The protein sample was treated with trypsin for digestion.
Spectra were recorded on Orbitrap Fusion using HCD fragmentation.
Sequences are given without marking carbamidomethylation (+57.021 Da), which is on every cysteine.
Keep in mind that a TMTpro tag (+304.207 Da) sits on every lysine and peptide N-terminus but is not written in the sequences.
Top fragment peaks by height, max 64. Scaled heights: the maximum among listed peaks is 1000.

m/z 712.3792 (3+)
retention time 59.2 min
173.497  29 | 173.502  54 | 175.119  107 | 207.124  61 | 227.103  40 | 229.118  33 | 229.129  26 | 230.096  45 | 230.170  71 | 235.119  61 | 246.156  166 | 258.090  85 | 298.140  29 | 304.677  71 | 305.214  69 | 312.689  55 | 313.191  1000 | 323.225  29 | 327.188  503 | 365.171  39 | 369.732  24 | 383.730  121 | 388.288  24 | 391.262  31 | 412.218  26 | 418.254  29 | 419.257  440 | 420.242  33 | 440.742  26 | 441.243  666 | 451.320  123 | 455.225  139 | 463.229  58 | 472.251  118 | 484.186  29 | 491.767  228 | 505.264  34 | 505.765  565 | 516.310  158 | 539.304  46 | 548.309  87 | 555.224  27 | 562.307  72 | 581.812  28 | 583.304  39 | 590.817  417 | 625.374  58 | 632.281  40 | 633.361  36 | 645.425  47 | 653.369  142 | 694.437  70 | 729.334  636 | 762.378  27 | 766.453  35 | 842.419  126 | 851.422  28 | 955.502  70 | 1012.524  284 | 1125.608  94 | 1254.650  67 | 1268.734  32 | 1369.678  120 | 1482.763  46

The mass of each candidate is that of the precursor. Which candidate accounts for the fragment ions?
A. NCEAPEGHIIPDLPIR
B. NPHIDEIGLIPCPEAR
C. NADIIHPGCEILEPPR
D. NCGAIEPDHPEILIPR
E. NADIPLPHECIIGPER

B, peptide NPHIDEIGLIPCPEAR. b and y ions matched to peaks: 2 for A, 23 for B, 2 for C, 2 for D and 2 for E.

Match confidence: very high
Marked peaks:
175.119  y1
207.124  internal PH-CO
227.103  internal PE
229.118  internal ID
229.129  y2-NH3
230.096  internal PC-CO
235.119  internal PH
246.156  y2
258.090  internal PC
298.140  internal PEA
305.214  tag ion
327.188  b3²⁺
365.171  y6²⁺
383.730  b4²⁺
391.262  a1
419.257  b1
441.243  b5²⁺
455.225  y4-NH3
463.229  internal PHID
472.251  y4
484.186  internal PCPE
505.765  b6²⁺
516.310  b2
555.224  internal PCPEA
562.307  b7²⁺
581.812  b8-H2O²⁺
590.817  b8²⁺
625.374  a3
632.281  y5
653.369  b3
729.334  y6
766.453  b4
842.419  y7
955.502  y8
1012.524  y9
1125.608  y10
1254.650  y11
1369.678  y12
1482.763  y13